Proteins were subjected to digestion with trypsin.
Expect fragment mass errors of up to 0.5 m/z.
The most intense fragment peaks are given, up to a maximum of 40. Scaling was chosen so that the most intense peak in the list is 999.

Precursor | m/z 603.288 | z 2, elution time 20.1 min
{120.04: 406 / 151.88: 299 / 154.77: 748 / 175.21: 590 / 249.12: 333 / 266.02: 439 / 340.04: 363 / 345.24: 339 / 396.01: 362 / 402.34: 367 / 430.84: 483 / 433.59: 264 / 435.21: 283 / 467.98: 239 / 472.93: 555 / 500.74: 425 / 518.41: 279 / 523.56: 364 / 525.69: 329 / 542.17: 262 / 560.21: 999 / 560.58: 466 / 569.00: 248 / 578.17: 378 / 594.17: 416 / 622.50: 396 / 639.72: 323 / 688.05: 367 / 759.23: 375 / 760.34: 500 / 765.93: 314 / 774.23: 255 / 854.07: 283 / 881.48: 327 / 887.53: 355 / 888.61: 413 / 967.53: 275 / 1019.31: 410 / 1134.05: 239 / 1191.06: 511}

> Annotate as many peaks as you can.
- y1, 175.21
- y3, 345.24
- y5, 560.21
- y7, 759.23
- y8, 887.53
- b7, 774.23
- y5-H2O, 542.17
- y8-H2O++, 435.21
- precursor-H2O++, 594.17

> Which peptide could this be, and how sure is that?
GNM[+15.9949]QAQQSAVR
Match confidence: 0.99

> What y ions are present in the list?
y1, y3, y5, y7 and y8.

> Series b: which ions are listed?
b7.

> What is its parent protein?
Suppressor of SWI4 1 homolog (Ppan, Q91YU8), residues 261 to 271.

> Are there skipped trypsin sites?
No.